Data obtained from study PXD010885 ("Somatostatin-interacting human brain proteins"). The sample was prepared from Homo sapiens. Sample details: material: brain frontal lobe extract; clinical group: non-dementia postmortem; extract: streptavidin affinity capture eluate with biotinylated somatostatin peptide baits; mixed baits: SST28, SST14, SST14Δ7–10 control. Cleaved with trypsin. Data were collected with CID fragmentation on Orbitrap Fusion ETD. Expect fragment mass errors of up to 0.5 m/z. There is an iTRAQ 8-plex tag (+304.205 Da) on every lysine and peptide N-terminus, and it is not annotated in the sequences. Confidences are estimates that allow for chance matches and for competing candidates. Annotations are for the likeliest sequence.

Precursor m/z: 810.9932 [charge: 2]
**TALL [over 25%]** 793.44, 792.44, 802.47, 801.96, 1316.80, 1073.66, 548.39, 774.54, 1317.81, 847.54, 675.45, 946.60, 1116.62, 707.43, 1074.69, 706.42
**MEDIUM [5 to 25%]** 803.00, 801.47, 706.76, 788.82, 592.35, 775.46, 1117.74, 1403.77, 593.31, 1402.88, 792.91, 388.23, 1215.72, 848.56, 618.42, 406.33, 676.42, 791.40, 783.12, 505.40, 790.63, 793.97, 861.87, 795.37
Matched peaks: 548.39 y2, 676.42 y3, 790.63 y4, 847.54 y5, 946.60 y6, 1116.62 y8, 1215.72 y9, 406.33 b1, 505.40 b2, 675.45 b4, 774.54 b5, 1073.66 b8, 801.96 prec-H2O++, 775.46 b5 13C, 848.56 y5 13C, 1074.69 b8 13C, 1117.74 y8 13C
ID: TVGIVGNQPK - very strong, 99%
Modifications: only the fixed ones
Elemental formula: C58[13C]14H125N19[15N]2O20
Calculated mass: 1619.9820 Da
Explained intensity: 42%
Cleavages seen: 7 of 9
Protein match: Propionyl-CoA carboxylase beta chain, mitochondrial (PCCB, P05166)
Position in protein: 351-360
Organism: Homo sapiens
Order not fixed by the main ion series: G3-I4, P9-K10